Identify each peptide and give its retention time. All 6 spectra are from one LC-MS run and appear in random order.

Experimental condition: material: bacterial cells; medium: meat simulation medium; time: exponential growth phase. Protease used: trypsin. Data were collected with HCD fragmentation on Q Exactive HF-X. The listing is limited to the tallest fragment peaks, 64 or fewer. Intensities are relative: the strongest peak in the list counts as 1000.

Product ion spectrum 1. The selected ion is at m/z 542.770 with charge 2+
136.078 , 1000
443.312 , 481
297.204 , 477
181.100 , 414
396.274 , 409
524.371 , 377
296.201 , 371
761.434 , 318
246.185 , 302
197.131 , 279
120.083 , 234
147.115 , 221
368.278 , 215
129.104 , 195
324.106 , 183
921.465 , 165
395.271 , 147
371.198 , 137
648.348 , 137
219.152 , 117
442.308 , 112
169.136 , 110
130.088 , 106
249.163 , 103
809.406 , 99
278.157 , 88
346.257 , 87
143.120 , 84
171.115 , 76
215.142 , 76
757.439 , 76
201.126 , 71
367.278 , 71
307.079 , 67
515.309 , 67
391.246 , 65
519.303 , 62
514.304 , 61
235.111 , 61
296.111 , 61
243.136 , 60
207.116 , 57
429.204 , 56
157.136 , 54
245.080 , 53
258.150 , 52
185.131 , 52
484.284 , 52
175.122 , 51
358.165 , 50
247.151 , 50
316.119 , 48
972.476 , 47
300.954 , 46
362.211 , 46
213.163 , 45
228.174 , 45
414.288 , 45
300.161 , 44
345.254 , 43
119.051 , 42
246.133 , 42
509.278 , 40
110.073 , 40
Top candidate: YC[+57.0215]LEQLMK (0.99)
Peak identities:
136.078 , 1000 <Imm-Y>
443.312 , 481 <n/a>
297.204 , 477 <n/a>
181.100 , 414 <n/a>
396.274 , 409 <n/a>
524.371 , 377 <n/a>
296.201 , 371 <n/a>
761.434 , 318 <y(6)>
246.185 , 302 <n/a>
197.131 , 279 <n/a>
120.083 , 234 <n/a>
147.115 , 221 <y(1)>
368.278 , 215 <n/a>
129.104 , 195 <y(1)-H2O>
324.106 , 183 <b(2)>
921.465 , 165 <y(7)>
395.271 , 147 <n/a>
371.198 , 137 <int(LEQ)>
648.348 , 137 <y(5)>
219.152 , 117 <n/a>
442.308 , 112 <n/a>
169.136 , 110 <n/a>
130.088 , 106 <y(1)-NH3>
249.163 , 103 <n/a>
809.406 , 99 <n/a>
278.157 , 88 <y(2)>
346.257 , 87 <n/a>
143.120 , 84 <n/a>
171.115 , 76 <n/a>
215.142 , 76 <n/a>
757.439 , 76 <n/a>
201.126 , 71 <n/a>
367.278 , 71 <n/a>
307.079 , 67 <n/a>
515.309 , 67 <n/a>
391.246 , 65 <y(3)>
519.303 , 62 <y(4)>
514.304 , 61 <n/a>
235.111 , 61 <n/a>
296.111 , 61 <a(2)>
243.136 , 60 <n/a>
207.116 , 57 <n/a>
429.204 , 56 <n/a>
157.136 , 54 <n/a>
245.080 , 53 <n/a>
258.150 , 52 <n/a>
185.131 , 52 <n/a>
484.284 , 52 <int(LEQL)>
175.122 , 51 <n/a>
358.165 , 50 <n/a>
247.151 , 50 <n/a>
316.119 , 48 <n/a>
972.476 , 47 <n/a>
300.954 , 46 <n/a>
362.211 , 46 <n/a>
213.163 , 45 <n/a>
228.174 , 45 <n/a>
414.288 , 45 <n/a>
300.161 , 44 <n/a>
345.254 , 43 <n/a>
119.051 , 42 <n/a>
246.133 , 42 <n/a>
509.278 , 40 <n/a>
110.073 , 40 <n/a>
Likely also present: IYNWFSQK/2 at m/z 543.28, with y(3) 362.211, y(4) 509.278, y(6) 809.406, y(7) 972.476
Eluted at 49.4 min

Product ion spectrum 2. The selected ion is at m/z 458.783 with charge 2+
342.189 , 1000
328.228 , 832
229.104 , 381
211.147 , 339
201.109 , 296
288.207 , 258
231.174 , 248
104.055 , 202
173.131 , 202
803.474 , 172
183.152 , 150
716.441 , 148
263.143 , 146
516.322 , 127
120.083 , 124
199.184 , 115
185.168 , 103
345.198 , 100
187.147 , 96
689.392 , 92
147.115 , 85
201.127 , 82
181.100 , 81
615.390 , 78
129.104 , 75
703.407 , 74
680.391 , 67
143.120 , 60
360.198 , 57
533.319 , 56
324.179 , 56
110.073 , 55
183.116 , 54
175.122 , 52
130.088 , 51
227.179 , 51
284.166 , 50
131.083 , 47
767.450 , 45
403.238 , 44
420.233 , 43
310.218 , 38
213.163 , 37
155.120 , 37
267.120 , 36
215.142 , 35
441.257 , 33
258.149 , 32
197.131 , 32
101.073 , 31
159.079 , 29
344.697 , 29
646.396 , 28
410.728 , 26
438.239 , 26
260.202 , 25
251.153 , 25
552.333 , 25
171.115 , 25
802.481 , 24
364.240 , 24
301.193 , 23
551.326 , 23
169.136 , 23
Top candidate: ISTVIDLR (0.99)
Peak identities:
342.189 , 1000 <n/a>
328.228 , 832 <n/a>
229.104 , 381 <n/a>
211.147 , 339 <n/a>
201.109 , 296 <n/a>
288.207 , 258 <y(2)>
231.174 , 248 <n/a>
104.055 , 202 <n/a>
173.131 , 202 <a(2)>
803.474 , 172 <y(7)>
183.152 , 150 <n/a>
716.441 , 148 <y(6)>
263.143 , 146 <n/a>
516.322 , 127 <y(4)>
120.083 , 124 <n/a>
199.184 , 115 <n/a>
185.168 , 103 <n/a>
345.198 , 100 <n/a>
187.147 , 96 <n/a>
689.392 , 92 <n/a>
147.115 , 85 <n/a>
201.127 , 82 <b(2)>
181.100 , 81 <n/a>
615.390 , 78 <y(5)>
129.104 , 75 <n/a>
703.407 , 74 <n/a>
680.391 , 67 <n/a>
143.120 , 60 <n/a>
360.198 , 57 <n/a>
533.319 , 56 <n/a>
324.179 , 56 <n/a>
110.073 , 55 <n/a>
183.116 , 54 <b(2)-H2O>
175.122 , 52 <y(1)>
130.088 , 51 <n/a>
227.179 , 51 <n/a>
284.166 , 50 <b(3)-H2O>
131.083 , 47 <n/a>
767.450 , 45 <n/a>
403.238 , 44 <y(3)>
420.233 , 43 <n/a>
310.218 , 38 <n/a>
213.163 , 37 <n/a>
155.120 , 37 <n/a>
267.120 , 36 <n/a>
215.142 , 35 <n/a>
441.257 , 33 <n/a>
258.149 , 32 <n/a>
197.131 , 32 <n/a>
101.073 , 31 <n/a>
159.079 , 29 <n/a>
344.697 , 29 <n/a>
646.396 , 28 <n/a>
410.728 , 26 <n/a>
438.239 , 26 <n/a>
260.202 , 25 <n/a>
251.153 , 25 <n/a>
552.333 , 25 <n/a>
171.115 , 25 <n/a>
802.481 , 24 <n/a>
364.240 , 24 <n/a>
301.193 , 23 <n/a>
551.326 , 23 <n/a>
169.136 , 23 <n/a>
Eluted at 45.6 min

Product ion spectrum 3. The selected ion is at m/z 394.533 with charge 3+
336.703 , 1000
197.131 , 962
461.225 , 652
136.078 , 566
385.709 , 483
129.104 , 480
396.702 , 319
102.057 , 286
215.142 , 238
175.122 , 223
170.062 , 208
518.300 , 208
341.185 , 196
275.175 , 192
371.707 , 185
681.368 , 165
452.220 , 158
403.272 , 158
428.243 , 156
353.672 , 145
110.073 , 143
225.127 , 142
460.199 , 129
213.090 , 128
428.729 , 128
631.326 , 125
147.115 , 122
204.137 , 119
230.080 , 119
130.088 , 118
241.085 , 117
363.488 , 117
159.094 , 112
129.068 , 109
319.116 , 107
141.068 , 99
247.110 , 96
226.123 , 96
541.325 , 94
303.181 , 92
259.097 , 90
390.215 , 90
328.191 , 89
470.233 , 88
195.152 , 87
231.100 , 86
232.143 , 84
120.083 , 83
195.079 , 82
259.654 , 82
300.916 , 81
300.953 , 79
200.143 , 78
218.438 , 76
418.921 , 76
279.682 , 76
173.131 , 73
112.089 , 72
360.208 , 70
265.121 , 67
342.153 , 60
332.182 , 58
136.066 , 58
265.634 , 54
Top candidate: ELEEYDKAGK (0.99)
Peak identities:
336.703 , 1000 <n/a>
197.131 , 962 <n/a>
461.225 , 652 <y(8)-H2O++>
136.078 , 566 <Imm-Y>
385.709 , 483 <n/a>
129.104 , 480 <y(1)-H2O>
396.702 , 319 <y(7)-H2O++>
102.057 , 286 <a(1)>
215.142 , 238 <a(2)>
175.122 , 223 <n/a>
170.062 , 208 <n/a>
518.300 , 208 <y(5)>
341.185 , 196 <y(6)++>
275.175 , 192 <y(3)>
371.707 , 185 <n/a>
681.368 , 165 <y(6)>
452.220 , 158 <n/a>
403.272 , 158 <y(4)>
428.243 , 156 <n/a>
353.672 , 145 <n/a>
110.073 , 143 <n/a>
225.127 , 142 <b(2)-H2O>
460.199 , 129 <n/a>
213.090 , 128 <n/a>
428.729 , 128 <n/a>
631.326 , 125 <n/a>
147.115 , 122 <y(1)>
204.137 , 119 <y(2)>
230.080 , 119 <n/a>
130.088 , 118 <y(1)-NH3>
241.085 , 117 <n/a>
363.488 , 117 <n/a>
159.094 , 112 <n/a>
129.068 , 109 <n/a>
319.116 , 107 <n/a>
141.068 , 99 <n/a>
247.110 , 96 <n/a>
226.123 , 96 <n/a>
541.325 , 94 <n/a>
303.181 , 92 <n/a>
259.097 , 90 <n/a>
390.215 , 90 <n/a>
328.191 , 89 <n/a>
470.233 , 88 <y(8)++>
195.152 , 87 <n/a>
231.100 , 86 <n/a>
232.143 , 84 <n/a>
120.083 , 83 <n/a>
195.079 , 82 <n/a>
259.654 , 82 <y(5)++>
300.916 , 81 <n/a>
300.953 , 79 <n/a>
200.143 , 78 <n/a>
218.438 , 76 <n/a>
418.921 , 76 <n/a>
279.682 , 76 <n/a>
173.131 , 73 <n/a>
112.089 , 72 <n/a>
360.208 , 70 <n/a>
265.121 , 67 <n/a>
342.153 , 60 <n/a>
332.182 , 58 <y(6)-H2O++>
136.066 , 58 <n/a>
265.634 , 54 <n/a>
Eluted at 26.6 min

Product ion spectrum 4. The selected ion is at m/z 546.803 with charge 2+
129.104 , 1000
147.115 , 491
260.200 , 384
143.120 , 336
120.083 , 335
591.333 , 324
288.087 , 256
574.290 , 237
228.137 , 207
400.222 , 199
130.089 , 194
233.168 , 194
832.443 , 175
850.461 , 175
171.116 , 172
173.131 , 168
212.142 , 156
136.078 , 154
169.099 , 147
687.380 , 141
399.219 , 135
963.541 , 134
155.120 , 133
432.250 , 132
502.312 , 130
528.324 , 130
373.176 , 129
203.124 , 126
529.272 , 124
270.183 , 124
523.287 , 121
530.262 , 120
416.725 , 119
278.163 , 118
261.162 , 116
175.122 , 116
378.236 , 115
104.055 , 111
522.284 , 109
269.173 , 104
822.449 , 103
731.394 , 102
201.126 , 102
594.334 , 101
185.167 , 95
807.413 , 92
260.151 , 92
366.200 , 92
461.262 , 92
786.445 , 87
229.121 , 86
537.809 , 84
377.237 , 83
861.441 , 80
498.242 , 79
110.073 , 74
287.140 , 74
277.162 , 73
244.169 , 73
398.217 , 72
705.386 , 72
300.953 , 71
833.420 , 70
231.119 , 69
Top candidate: LFTHVNSFK (0.98)
Peak identities:
129.104 , 1000 <y(1)-H2O>
147.115 , 491 <y(1)>
260.200 , 384 <n/a>
143.120 , 336 <n/a>
120.083 , 335 <Imm-F>
591.333 , 324 <n/a>
288.087 , 256 <n/a>
574.290 , 237 <n/a>
228.137 , 207 <n/a>
400.222 , 199 <n/a>
130.089 , 194 <y(1)-NH3>
233.168 , 194 <a(2)>
832.443 , 175 <y(7)>
850.461 , 175 <n/a>
171.116 , 172 <n/a>
173.131 , 168 <n/a>
212.142 , 156 <n/a>
136.078 , 154 <n/a>
169.099 , 147 <n/a>
687.380 , 141 <n/a>
399.219 , 135 <n/a>
963.541 , 134 <n/a>
155.120 , 133 <n/a>
432.250 , 132 <n/a>
502.312 , 130 <n/a>
528.324 , 130 <n/a>
373.176 , 129 <n/a>
203.124 , 126 <n/a>
529.272 , 124 <n/a>
270.183 , 124 <n/a>
523.287 , 121 <n/a>
530.262 , 120 <n/a>
416.725 , 119 <y(7)++>
278.163 , 118 <n/a>
261.162 , 116 <b(2)>
175.122 , 116 <n/a>
378.236 , 115 <n/a>
104.055 , 111 <n/a>
522.284 , 109 <n/a>
269.173 , 104 <n/a>
822.449 , 103 <n/a>
731.394 , 102 <y(6)>
201.126 , 102 <n/a>
594.334 , 101 <y(5)>
185.167 , 95 <n/a>
807.413 , 92 <n/a>
260.151 , 92 <n/a>
366.200 , 92 <y(6)++>
461.262 , 92 <n/a>
786.445 , 87 <n/a>
229.121 , 86 <n/a>
537.809 , 84 <n/a>
377.237 , 83 <n/a>
861.441 , 80 <n/a>
498.242 , 79 <n/a>
110.073 , 74 <Imm-H>
287.140 , 74 <n/a>
277.162 , 73 <y(2)-NH3>
244.169 , 73 <n/a>
398.217 , 72 <n/a>
705.386 , 72 <n/a>
300.953 , 71 <n/a>
833.420 , 70 <n/a>
231.119 , 69 <n/a>
Eluted at 36.8 min

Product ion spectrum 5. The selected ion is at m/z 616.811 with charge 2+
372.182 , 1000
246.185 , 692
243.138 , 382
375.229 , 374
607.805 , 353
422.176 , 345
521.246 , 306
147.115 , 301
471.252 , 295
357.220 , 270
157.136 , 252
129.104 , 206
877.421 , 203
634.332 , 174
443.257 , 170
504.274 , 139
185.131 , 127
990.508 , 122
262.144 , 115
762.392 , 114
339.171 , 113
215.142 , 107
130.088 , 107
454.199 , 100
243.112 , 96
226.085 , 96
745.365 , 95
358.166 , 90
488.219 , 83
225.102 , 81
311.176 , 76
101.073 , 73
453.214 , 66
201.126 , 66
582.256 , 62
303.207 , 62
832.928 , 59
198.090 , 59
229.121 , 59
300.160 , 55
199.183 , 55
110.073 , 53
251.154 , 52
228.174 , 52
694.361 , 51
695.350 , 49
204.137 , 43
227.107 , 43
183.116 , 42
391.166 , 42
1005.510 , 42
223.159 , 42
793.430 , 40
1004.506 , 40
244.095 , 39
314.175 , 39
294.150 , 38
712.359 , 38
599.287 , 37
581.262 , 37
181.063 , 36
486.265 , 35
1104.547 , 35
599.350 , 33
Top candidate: QNLDQIVC[+57.0215]DK (0.99)
Peak identities:
372.182 , 1000 <n/a>
246.185 , 692 <n/a>
243.138 , 382 <n/a>
375.229 , 374 <n/a>
607.805 , 353 <p-H2O++>
422.176 , 345 <y(3)>
521.246 , 306 <y(4)>
147.115 , 301 <y(1)>
471.252 , 295 <n/a>
357.220 , 270 <n/a>
157.136 , 252 <n/a>
129.104 , 206 <y(1)-H2O>
877.421 , 203 <y(7)>
634.332 , 174 <y(5)>
443.257 , 170 <n/a>
504.274 , 139 <n/a>
185.131 , 127 <n/a>
990.508 , 122 <y(8)>
262.144 , 115 <y(2)>
762.392 , 114 <y(6)>
339.171 , 113 <b(3)-NH3>
215.142 , 107 <n/a>
130.088 , 107 <y(1)-NH3>
454.199 , 100 <b(4)-NH3>
243.112 , 96 <b(2)>
226.085 , 96 <b(2)-NH3>
745.365 , 95 <y(6)-NH3>
358.166 , 90 <n/a>
488.219 , 83 <n/a>
225.102 , 81 <b(2)-H2O>
311.176 , 76 <n/a>
101.073 , 73 <a(1)>
453.214 , 66 <b(4)-H2O>
201.126 , 66 <n/a>
582.256 , 62 <b(5)-NH3>
303.207 , 62 <n/a>
832.928 , 59 <n/a>
198.090 , 59 <n/a>
229.121 , 59 <n/a>
300.160 , 55 <n/a>
199.183 , 55 <n/a>
110.073 , 53 <n/a>
251.154 , 52 <n/a>
228.174 , 52 <n/a>
694.361 , 51 <b(6)-H2O>
695.350 , 49 <b(6)-NH3>
204.137 , 43 <n/a>
227.107 , 43 <n/a>
183.116 , 42 <n/a>
391.166 , 42 <n/a>
1005.510 , 42 <n/a>
223.159 , 42 <n/a>
793.430 , 40 <b(7)-H2O>
1004.506 , 40 <n/a>
244.095 , 39 <n/a>
314.175 , 39 <n/a>
294.150 , 38 <n/a>
712.359 , 38 <n/a>
599.287 , 37 <b(5)>
581.262 , 37 <n/a>
181.063 , 36 <n/a>
486.265 , 35 <n/a>
1104.547 , 35 <y(9)>
599.350 , 33 <n/a>
Eluted at 40.3 min

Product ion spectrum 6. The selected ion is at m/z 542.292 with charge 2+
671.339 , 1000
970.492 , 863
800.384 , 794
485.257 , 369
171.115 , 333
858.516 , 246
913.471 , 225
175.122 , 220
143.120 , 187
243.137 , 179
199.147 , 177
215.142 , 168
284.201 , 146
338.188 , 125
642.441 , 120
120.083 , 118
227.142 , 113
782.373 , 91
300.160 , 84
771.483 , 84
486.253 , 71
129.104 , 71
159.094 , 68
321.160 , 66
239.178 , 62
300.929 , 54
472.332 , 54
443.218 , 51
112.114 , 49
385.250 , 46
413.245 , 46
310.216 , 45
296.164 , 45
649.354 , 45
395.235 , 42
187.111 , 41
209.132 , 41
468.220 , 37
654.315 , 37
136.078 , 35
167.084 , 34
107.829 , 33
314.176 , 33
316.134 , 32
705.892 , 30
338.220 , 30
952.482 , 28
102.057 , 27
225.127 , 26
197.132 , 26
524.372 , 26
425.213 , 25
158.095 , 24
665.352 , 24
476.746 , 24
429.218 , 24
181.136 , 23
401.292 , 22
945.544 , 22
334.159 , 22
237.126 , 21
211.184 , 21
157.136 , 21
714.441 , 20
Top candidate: LGLEWFYR (0.99)
Peak identities:
671.339 , 1000 <y(4)>
970.492 , 863 <y(7)>
800.384 , 794 <y(5)>
485.257 , 369 <y(3)>
171.115 , 333 <b(2)>
858.516 , 246 <n/a>
913.471 , 225 <y(6)>
175.122 , 220 <y(1)>
143.120 , 187 <a(2)>
243.137 , 179 <int(LE)>
199.147 , 177 <n/a>
215.142 , 168 <int(LE-CO)>
284.201 , 146 <b(3)>
338.188 , 125 <y(2)>
642.441 , 120 <n/a>
120.083 , 118 <Imm-F>
227.142 , 113 <n/a>
782.373 , 91 <y(5)-H2O>
300.160 , 84 <int(GLE)>
771.483 , 84 <n/a>
486.253 , 71 <n/a>
129.104 , 71 <n/a>
159.094 , 68 <Imm-W>
321.160 , 66 <y(2)-NH3>
239.178 , 62 <n/a>
300.929 , 54 <n/a>
472.332 , 54 <n/a>
443.218 , 51 <n/a>
112.114 , 49 <n/a>
385.250 , 46 <a(4)>
413.245 , 46 <b(4)>
310.216 , 45 <n/a>
296.164 , 45 <n/a>
649.354 , 45 <n/a>
395.235 , 42 <b(4)-H2O>
187.111 , 41 <n/a>
209.132 , 41 <n/a>
468.220 , 37 <n/a>
654.315 , 37 <y(4)-NH3>
136.078 , 35 <Imm-Y>
167.084 , 34 <n/a>
107.829 , 33 <n/a>
314.176 , 33 <n/a>
316.134 , 32 <int(EW)>
705.892 , 30 <n/a>
338.220 , 30 <n/a>
952.482 , 28 <y(7)-H2O>
102.057 , 27 <Imm-E>
225.127 , 26 <int(LE-H2O)>
197.132 , 26 <n/a>
524.372 , 26 <n/a>
425.213 , 25 <n/a>
158.095 , 24 <y(1)-NH3>
665.352 , 24 <n/a>
476.746 , 24 <y(7)-H2O++>
429.218 , 24 <int(LEW)>
181.136 , 23 <n/a>
401.292 , 22 <n/a>
945.544 , 22 <n/a>
334.159 , 22 <int(WF)>
237.126 , 21 <n/a>
211.184 , 21 <n/a>
157.136 , 21 <n/a>
714.441 , 20 <n/a>
Eluted at 58.2 min